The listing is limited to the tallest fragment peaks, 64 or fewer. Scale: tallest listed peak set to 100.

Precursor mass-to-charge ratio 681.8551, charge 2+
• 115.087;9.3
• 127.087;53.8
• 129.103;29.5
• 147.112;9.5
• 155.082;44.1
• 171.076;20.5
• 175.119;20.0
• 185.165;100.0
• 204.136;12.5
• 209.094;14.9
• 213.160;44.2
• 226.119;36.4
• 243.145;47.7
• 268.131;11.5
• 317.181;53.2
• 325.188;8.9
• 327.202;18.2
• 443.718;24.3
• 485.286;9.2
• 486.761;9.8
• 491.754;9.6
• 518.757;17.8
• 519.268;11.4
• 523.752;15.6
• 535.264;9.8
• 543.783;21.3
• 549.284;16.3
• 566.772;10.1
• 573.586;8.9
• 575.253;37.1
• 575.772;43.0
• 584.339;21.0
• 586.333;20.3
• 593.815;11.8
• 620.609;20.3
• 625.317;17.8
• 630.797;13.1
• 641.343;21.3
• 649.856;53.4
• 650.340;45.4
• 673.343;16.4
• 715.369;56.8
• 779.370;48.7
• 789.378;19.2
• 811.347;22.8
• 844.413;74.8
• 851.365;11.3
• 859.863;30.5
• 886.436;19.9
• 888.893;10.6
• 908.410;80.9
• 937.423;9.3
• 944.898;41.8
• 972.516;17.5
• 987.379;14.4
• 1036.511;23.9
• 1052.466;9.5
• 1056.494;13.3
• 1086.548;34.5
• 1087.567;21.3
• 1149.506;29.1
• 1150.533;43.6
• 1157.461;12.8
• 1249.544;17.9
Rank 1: LVNKEETGVAM(+15.99)R (prob. 99%)
PTMs: oxidation on M11; Error: -1.2 ppm; Matched intensity: 50%; Observed mass: 1361.696 Da
Interpreted peaks: 175.119 (y1) | 185.165 (a2) | 213.160 (b2) | 327.202 (b3) | 485.286 (y5-CH4SO) | 486.761 (y9-CH4SO++) | 518.757 (y9++) | 543.783 (y10-CH4SO++) | 549.284 (y5) | 566.772 (y10-H2O++) | 575.772 (y10++) | 584.339 (b5) | 586.333 (y6-CH4SO) | 625.317 (y11++) | 649.856 (p-CH4SO++) | 650.340 (y6) | 673.343 (p-NH3++) | 715.369 (y7-CH4SO) | 779.370 (y7) | 844.413 (y8-CH4SO) | 908.410 (y8) | 1036.511 (y9) | 1086.548 (y10-CH4SO) | 1150.533 (y10)

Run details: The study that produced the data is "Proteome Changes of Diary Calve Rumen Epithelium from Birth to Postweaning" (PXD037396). organism=Bos taurus. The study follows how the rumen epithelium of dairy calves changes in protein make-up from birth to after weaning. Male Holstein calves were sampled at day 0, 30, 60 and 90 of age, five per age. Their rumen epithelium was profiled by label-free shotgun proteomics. Experimental condition: strain: Holstein; material: rumen epithelium. The peptides result from digestion with trypsin. Acquisition details: instrument Q Exactive HF, fragmentation HCD.